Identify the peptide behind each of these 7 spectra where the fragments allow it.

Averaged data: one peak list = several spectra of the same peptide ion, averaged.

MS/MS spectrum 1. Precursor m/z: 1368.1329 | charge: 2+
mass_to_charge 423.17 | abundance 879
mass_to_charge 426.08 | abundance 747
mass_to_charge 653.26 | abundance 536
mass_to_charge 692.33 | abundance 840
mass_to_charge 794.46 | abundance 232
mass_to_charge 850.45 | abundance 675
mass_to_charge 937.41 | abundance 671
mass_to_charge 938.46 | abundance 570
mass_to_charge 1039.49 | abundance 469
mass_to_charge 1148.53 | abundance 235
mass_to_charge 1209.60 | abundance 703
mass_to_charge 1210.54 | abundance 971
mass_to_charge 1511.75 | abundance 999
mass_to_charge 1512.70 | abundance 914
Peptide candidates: {"GTAVN(+0.98)VQC(+57.02)M(+15.99)VFGNMGNTSGTGVLFTR": "speculative, 15%", "GTAVNVQC(+57.02)M(+15.99)VFGN(+0.98)MGNTSGTGVLFTR": "speculative, 15%", "GTAVNVQC(+57.02)M(+15.99)VFGNMGN(+0.98)TSGTGVLFTR": "speculative, 15%", "GTAVNVQ(+0.98)C(+57.02)M(+15.99)VFGNMGNTSGTGVLFTR": "speculative, 10%"}
Identified fragments (best match): 423.17 y3+ | 692.33 y6+ | 850.45 y8+ | 937.41 y9+ | 1209.60 y12+ | 1511.75 y15+ | 426.08 b5-H2O+ | 653.26 b7-H2O+ | 1512.70 y15+ 13C

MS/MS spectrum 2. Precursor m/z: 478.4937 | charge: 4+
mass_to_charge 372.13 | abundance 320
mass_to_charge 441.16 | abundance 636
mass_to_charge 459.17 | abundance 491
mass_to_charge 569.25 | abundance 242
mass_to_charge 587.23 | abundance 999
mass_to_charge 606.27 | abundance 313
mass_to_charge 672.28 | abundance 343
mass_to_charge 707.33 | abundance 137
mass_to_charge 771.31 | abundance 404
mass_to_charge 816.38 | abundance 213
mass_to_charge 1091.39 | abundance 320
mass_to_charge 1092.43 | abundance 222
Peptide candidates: {"KGSVSFTIDC(+57.02)TKPVEDK": "good, 90%"}
Identified fragments: 587.23 y5+ | 816.38 y7+ | 1091.39 y9+ | 372.13 b4+ | 459.17 b5+ | 606.27 b6+ | 707.33 b7+ | 569.25 y5-H2O+ | 441.16 b5-H2O+ | 1092.43 y9+ 13C

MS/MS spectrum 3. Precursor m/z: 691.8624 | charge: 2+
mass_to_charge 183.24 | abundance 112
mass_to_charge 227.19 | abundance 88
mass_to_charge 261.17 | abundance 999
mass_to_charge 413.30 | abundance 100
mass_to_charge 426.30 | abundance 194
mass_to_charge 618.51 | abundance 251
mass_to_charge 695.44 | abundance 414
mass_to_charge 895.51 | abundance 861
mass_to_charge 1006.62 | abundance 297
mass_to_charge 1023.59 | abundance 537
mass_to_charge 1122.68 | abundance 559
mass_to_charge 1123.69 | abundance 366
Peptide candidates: {"FIVQSLDHPNGR": "good, 90%"}
Identified fragments: 695.44 y6+ | 895.51 y8+ | 1023.59 y9+ | 1122.68 y10+ | 618.51 y11++ | 261.17 b2+ | 426.30 y4-NH3+ | 1006.62 y9-NH3+ | 1123.69 y10+ 13C

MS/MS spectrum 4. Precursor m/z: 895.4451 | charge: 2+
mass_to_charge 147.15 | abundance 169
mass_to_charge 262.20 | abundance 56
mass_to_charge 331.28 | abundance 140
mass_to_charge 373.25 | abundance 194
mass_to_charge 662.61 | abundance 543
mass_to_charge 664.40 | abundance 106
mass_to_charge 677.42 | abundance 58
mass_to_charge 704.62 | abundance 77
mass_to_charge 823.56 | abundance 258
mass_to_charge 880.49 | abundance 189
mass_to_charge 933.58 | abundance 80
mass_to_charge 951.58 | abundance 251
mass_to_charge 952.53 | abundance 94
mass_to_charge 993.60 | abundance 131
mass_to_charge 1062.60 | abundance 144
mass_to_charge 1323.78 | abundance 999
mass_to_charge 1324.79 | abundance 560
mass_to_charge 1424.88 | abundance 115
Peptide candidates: {"FSMTPFQQYTDLLAK": "good, 90%"}
Identified fragments: 147.15 y1+ | 331.28 y3+ | 823.56 y7+ | 951.58 y8+ | 1323.78 y11+ | 662.61 y11++ | 1424.88 y12+ | 933.58 y8-H2O+ | 1062.60 y9-NH3+ | 952.53 y8+ 13C | 1324.79 y11+ 13C

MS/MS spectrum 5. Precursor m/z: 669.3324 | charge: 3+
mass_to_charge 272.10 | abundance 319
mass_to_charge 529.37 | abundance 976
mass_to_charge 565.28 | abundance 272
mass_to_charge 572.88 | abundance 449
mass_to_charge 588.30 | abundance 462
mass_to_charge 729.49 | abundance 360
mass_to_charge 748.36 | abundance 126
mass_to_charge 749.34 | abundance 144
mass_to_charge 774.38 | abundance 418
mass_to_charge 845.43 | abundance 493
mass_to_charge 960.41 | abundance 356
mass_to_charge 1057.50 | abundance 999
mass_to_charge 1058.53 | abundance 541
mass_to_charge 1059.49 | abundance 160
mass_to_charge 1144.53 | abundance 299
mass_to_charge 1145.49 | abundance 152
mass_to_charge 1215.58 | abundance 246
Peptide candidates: {"GTNFEIEASPDASVADVKR": "good, 90%"}
Identified fragments: 588.30 y5+ | 774.38 y7+ | 845.43 y8+ | 960.41 y9+ | 1057.50 y10+ | 529.37 y10++ | 1144.53 y11+ | 572.88 y11++ | 1215.58 y12+ | 729.49 y14++ | 1058.53 y10+ 13C | 1145.49 y11+ 13C

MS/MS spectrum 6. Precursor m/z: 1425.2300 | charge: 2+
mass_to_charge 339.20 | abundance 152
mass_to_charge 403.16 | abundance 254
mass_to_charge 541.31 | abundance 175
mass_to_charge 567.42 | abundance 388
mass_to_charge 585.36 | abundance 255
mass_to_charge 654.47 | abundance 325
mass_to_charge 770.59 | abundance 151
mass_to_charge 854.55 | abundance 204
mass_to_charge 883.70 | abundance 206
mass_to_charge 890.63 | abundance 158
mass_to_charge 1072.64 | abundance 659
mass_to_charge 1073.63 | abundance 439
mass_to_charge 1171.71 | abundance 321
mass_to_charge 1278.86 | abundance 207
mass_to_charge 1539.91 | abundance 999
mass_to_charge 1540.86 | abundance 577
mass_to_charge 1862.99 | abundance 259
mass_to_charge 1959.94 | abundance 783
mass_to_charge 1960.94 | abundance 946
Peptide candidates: {"ISDSLSSLSPPPEPSLAVSAVSPSPSAGGR": "tentative, 60%"}
Identified fragments: 1072.64 y12+ | 1171.71 y13+ | 1539.91 y17+ | 770.59 y17++ | 883.70 y19++ | 1862.99 y20+ | 1959.94 y21+ | 403.16 b4+ | 890.63 b9+ | 585.36 b6-H2O+ | 1073.63 y12+ 13C | 1540.86 y17+ 13C | 1960.94 y21+ 13C

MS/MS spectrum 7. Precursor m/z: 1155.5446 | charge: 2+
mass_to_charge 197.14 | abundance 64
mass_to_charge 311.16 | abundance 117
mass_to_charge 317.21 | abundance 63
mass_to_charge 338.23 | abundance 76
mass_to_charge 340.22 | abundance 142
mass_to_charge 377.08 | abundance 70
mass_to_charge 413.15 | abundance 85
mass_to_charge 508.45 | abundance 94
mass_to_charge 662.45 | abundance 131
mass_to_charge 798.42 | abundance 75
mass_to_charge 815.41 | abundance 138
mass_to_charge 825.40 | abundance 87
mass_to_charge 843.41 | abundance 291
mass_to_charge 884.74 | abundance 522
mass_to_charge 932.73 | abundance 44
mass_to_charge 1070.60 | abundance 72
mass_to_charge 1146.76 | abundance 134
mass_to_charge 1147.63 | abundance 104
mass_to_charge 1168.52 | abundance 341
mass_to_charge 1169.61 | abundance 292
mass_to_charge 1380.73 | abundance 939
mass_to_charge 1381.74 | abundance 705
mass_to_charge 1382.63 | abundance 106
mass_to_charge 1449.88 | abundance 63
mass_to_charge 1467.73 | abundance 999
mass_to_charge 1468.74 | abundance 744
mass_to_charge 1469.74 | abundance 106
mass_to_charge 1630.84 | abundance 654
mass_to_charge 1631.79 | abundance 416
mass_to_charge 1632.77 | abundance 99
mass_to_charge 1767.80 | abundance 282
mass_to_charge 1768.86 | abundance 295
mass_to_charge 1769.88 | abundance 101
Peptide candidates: {"GAITSIHYSPDVSMFASADANR": "tentative, 60%"}
Identified fragments: 1168.52 y11+ | 1380.73 y13+ | 1467.73 y14+ | 1630.84 y15+ | 1767.80 y16+ | 884.74 y16++ | 843.41 b8+ | 1449.88 y14-H2O+ | 413.15 b5-NH3+ | 662.45 b7-H2O+ | 825.40 b8-H2O+ | 815.41 a8+ | 1146.76 parent-H2O++ | 1169.61 y11+ 13C | 1381.74 y13+ 13C | 1468.74 y14+ 13C | 1631.79 y15+ 13C | 1768.86 y16+ 13C

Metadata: The sample was obtained from Zea mays. MS2 fragmentation method: HCD. The fragment scans are low resolution (about ±0.5 m/z).